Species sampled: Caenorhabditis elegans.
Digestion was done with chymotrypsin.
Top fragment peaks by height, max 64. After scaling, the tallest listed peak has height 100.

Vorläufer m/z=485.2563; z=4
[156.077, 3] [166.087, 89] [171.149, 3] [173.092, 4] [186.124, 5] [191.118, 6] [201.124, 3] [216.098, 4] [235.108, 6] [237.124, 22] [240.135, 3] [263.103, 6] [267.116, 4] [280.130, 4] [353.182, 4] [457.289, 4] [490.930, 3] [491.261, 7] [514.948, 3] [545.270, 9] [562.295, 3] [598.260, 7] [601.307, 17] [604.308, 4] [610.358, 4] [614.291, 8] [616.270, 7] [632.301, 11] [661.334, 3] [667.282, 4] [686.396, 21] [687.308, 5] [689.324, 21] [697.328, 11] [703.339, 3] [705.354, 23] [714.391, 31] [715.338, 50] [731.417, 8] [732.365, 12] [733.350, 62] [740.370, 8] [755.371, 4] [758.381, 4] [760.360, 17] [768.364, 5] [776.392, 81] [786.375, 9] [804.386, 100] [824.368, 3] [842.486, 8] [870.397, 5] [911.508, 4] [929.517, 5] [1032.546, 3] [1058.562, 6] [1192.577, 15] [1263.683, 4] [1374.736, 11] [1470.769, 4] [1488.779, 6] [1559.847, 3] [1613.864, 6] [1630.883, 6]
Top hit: TGRGATGIKSETSKNVAFN (90%)
Molecular formula: C81H136N26O29 | Intensity explained: 15% | Cleavages seen: 8 of 18 | From protein: NADH dehydrogenase [ubiquinone] 1 alpha subcomplex subunit 9, mitochondrial (nduf-9, Q9N3H3) | Residues: 413-431 | Species: Caenorhabditis elegans | Precursor neutral mass: 1936.996 Da
Fragment annotation: y2 +FN at 280.130, b7 at 601.307, b8 +I at 714.391, b9 +K at 842.486, b10 +S at 929.517, b11 +E at 1058.562, b14 +TSK at 1374.736, b15 +N at 1488.779, y2-NH3 at 263.103, y11-NH3(2+) at 604.308, b10-H2O at 911.508, b15-H2O at 1470.769, a8 at 686.396